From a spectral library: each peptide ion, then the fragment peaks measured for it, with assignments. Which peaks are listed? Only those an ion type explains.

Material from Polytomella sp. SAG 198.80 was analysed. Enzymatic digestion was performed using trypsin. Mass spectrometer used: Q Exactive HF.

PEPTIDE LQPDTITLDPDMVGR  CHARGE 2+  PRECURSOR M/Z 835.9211
175.118: 6 [y1]
242.149: 4 [b2]
296.123: 3 [int. PDT-H2O]
314.132: 8 [int. PDT]
326.169: 2 [int. LDP]
427.219: 2 [int. PDTI]
462.247: 9 [y4]
674.324: 100 [y6]
789.350: 20 [y7]
1003.477: 56 [y9]
1429.694: 59 [y13]
P(correct): 99%